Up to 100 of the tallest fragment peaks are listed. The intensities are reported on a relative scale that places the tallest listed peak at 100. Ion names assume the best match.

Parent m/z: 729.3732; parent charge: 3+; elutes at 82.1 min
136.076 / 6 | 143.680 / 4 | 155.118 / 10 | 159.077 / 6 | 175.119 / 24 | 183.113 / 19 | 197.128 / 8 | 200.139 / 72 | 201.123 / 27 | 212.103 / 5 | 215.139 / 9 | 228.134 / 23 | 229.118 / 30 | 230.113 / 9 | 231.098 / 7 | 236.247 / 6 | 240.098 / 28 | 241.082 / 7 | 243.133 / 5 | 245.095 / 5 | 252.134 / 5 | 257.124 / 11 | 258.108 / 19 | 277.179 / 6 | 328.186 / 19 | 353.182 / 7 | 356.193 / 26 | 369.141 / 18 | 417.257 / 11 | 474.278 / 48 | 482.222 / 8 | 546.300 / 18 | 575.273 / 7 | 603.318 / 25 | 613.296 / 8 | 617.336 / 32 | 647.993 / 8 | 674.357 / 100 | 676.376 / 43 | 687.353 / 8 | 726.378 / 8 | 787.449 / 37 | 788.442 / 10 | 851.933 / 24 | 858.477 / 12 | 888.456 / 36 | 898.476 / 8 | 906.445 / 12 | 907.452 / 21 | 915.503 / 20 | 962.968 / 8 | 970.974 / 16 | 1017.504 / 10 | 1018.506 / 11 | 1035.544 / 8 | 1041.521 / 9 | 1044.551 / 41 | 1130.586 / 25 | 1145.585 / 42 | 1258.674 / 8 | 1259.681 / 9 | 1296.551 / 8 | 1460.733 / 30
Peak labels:
mz,ion
175.12,y1
183.11,IS-H2O internal
197.13,LT-H2O internal
200.14,a2
201.12,IS internal
215.14,LT internal
228.13,b2
229.12,DL internal
230.11,QE-CO internal
231.10,TE internal
240.10,QE-H2O internal
243.13,EI internal
257.12,QQ internal
258.11,QE internal
356.19,b3
417.26,y3
474.28,y4
603.32,y5
613.30,b5
674.36,y6
687.35,y12++
726.38,b6
787.45,y7
851.93,y15++
898.48,y8-NH3
907.45,y16-NH3++
915.50,y8
1041.52,b9
1044.55,y9
1145.59,y10
1258.67,y11
1259.68,y11 M+1
1460.73,y13
Top hit: NLQQEISDLTEQIAEGGK(cam)R (moderate, 70%); another sequence or form (very low, 30%)

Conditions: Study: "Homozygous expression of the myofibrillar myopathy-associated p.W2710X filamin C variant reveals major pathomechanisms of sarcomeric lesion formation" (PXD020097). The sample was obtained from Mus musculus. Laser microdissection of type I and II soleus fiber sarcoplasm; formic acid lysis, reduction/alkylation, tryptic digestion; ~200 ng peptides on UltiMate 3000 nano LC coupled to Q Exactive, label-free DDA; Mascot search, spectral counting. The sample: material: soleus muscle fiber sarcoplasm, laser-microdissected; extract: tryptic digest. The enzyme used for digestion was trypsin. The instrument in this experiment was Q Exactive.